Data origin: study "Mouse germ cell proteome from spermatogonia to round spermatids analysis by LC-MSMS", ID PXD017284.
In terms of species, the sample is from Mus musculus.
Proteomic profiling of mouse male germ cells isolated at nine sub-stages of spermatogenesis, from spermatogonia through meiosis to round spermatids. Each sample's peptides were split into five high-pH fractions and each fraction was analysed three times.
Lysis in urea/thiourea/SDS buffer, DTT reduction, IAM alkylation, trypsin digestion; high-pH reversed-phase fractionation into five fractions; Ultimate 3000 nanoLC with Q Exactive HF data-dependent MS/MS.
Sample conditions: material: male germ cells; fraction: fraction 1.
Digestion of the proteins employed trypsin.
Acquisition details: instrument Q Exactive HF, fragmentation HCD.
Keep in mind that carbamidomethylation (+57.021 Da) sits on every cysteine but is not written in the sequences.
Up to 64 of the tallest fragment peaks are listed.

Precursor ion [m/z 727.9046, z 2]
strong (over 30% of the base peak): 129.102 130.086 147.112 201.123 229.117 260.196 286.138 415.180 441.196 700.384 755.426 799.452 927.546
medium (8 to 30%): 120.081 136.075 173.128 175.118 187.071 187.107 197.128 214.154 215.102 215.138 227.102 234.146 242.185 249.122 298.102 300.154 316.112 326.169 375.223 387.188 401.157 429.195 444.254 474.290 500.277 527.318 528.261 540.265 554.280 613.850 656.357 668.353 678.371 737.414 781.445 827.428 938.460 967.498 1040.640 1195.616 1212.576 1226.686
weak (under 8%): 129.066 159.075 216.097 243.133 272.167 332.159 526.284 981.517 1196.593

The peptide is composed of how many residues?
The peptide is 13 residues long.

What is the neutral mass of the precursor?
First m/z − 1.00728, then × 2: 1453.795 Da.

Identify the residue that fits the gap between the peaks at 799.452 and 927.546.
Here the gap is 128.094, a match for lysine (K) with its residue mass of 128.095.

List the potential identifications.
VEGEIKVPEVDIK - very high

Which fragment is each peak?
147.112 is y1, 260.196 is y2, 375.223 is y3, 474.290 is y4, 700.384 is y6, 799.452 is y7, 927.546 is y8, 1040.640 is y9, 1226.686 is y11, 613.850 is y11(2+), 678.371 is y12(2+), 229.117 is b2, 286.138 is b3, 415.180 is b4, 528.261 is b5, 656.357 is b6, 755.426 is b7, 981.517 is b9, 1195.616 is b11, 129.102 is y1-H2O, 130.086 is y1-NH3, 242.185 is y2-H2O, 781.445 is y7-H2O, 737.414 is b7-H2O, 201.123 is a2, 387.188 is a4, 159.075 is internal-EG-CO, 187.071 is internal-EG, 187.107 is internal-VD-CO, 197.128 is internal-VP, 215.102 is internal-VD, 215.138 is internal-EI-CO, 227.102 is internal-PE, 243.133 is internal-EI, 298.102 is internal-EGE-H2O, 300.154 is internal-GEI, 316.112 is internal-EGE, 326.169 is internal-VPE, 429.195 is internal-EGEI, 441.196 is internal-PEVD, 554.280 is internal-PEVDI

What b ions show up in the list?
b2, b3, b4, b5, b6, b7, b9 and b11.

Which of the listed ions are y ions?
y1, y2, y3, y4, y6, y7, y8, y9, y11 and y12.